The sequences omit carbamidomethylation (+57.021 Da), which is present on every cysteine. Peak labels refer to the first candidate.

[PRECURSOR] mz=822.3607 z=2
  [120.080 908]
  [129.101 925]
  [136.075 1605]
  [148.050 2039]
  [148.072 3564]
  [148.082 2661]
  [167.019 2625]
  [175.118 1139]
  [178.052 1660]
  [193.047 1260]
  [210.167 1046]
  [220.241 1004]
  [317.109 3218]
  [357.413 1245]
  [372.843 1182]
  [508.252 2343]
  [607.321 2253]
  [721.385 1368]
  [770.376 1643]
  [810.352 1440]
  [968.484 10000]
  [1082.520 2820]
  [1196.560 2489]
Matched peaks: 120.080 -> immonium F | 136.075 -> immonium Y | 175.118 -> y1 | 317.109 -> b3 | 508.252 -> y4 | 607.321 -> y5 | 770.376 -> y6 | 968.484 -> y8 | 1082.520 -> y9 | 1196.560 -> y10
Possible peptides:
1. SNDMNNPTYVGFER | 0.99
PTMs: none
Chemical formula: C69H102N20O25S
Precursor mass error: +1.4 ppm
Bond coverage: 8 of 13
From protein: DEP domain-containing protein 1A (DEPDC1, Q5TB30)
Protein positions: 260-273
Order not shown by the fragments: S1-D3, P7-T8, G11-E13

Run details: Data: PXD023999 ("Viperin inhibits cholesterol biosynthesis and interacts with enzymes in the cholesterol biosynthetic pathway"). This one is from Homo sapiens. Recorded for this sample: strain: HEK293T; material: cells; genotype: 3x-FLAG empty vector; treatment: anti-FLAG pull-down; extract: anti-FLAG immunoprecipitation. The protein sample was treated with trypsin for digestion. The spectra come from Orbitrap Fusion, and fragmentation was by HCD.